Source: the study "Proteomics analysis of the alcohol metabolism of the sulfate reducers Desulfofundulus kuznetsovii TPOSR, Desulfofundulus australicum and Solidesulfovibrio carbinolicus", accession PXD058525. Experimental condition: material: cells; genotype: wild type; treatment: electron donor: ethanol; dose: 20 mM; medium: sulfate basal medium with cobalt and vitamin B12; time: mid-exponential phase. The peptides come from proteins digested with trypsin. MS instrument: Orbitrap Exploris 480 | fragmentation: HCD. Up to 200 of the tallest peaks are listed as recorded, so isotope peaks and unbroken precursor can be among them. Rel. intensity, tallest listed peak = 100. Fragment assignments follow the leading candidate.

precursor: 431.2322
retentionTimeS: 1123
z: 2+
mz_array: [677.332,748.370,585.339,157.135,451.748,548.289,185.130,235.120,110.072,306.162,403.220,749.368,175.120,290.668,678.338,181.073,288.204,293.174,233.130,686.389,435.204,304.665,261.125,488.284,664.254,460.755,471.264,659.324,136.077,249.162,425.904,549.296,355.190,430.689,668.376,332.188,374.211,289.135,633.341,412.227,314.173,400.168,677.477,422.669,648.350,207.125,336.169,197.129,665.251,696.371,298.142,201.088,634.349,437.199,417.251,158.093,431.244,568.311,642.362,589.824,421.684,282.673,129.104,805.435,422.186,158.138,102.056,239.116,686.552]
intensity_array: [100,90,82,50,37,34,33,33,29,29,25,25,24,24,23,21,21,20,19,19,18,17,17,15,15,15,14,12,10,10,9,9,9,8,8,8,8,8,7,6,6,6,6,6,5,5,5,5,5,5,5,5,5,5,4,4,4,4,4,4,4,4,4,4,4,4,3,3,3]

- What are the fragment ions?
  m/z 175.120: y1+ +R
m/z 306.162: y2+ +M
m/z 435.204: y3+ +E
m/z 548.289: y4+ +L
m/z 677.332: y5+ +E
m/z 748.370: y6+ +A
m/z 185.130: b2+ +LA
m/z 314.173: b3+ +E
m/z 158.093: y1-NH3+
m/z 289.135: y2-NH3+
m/z 659.324: y5-H2O+
m/z 157.135: a2+
m/z 201.088: int. AE
m/z 102.056: imm(E)
m/z 158.138: a2+ 13C
m/z 549.296: y4+ 13C
m/z 678.338: y5+ 13C
m/z 749.368: y6+ 13C

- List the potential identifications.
  1) LAELEMR [very strong, 99%]
Probably co-isolated: PYIPHTPAEIR [z=3] - b2+ 261.125, y2+ 288.204, b3+ 374.211, y3+ 417.251, b4+ 471.264, y4+ 488.284, y5+ 585.339, y6+ 686.389